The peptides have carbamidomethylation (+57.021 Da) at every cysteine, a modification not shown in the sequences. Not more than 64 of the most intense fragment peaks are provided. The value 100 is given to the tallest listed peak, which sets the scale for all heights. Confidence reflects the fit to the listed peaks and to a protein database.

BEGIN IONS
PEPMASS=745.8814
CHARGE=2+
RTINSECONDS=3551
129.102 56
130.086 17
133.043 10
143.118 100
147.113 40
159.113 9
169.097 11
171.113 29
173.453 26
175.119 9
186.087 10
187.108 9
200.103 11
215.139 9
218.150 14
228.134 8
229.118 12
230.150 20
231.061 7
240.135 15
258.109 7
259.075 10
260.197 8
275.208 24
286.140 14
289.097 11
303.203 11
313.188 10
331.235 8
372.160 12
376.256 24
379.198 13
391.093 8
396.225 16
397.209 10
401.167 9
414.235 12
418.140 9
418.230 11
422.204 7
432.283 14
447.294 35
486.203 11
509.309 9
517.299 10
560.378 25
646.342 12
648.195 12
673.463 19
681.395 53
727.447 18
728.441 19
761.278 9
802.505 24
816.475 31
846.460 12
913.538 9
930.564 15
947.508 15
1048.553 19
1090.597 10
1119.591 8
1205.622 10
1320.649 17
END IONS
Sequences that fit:
1. GIDDCQELLATKK (0.99)
Molecular formula: C62H107N17O23S; Backbone bonds with an ion: 11 of 12; Protein match: Cysteine--tRNA ligase (cysS, Q8RIK9); Organism: Fusobacterium nucleatum; Order not fixed by the main ion series: G1-I2
Ion assignments: [(147.11, "y1"), (275.21, "y2"), (376.26, "y3"), (447.29, "y4"), (560.38, "y5"), (673.46, "y6"), (802.51, "y7"), (930.56, "y8"), (1090.60, "y9"), (1205.62, "y10"), (1320.65, "y11"), (171.11, "b2"), (286.14, "b3"), (401.17, "b4"), (129.10, "y1-H2O"), (130.09, "y1-NH3"), (913.54, "y8-NH3"), (143.12, "a2"), (391.09, "int. DDC"), (418.14, "int. CQE"), (133.04, "imm. C(cam)")]

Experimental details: The specimen is from Fusobacterium nucleatum subsp. nucleatum ATCC 23726. Conditions of this sample: strain: ATCC 23726; material: cells; genome: NZ_CP028109.1. The protein sample was treated with trypsin for digestion. The mass spectrometer used was Orbitrap Fusion, with HCD as the fragmentation method.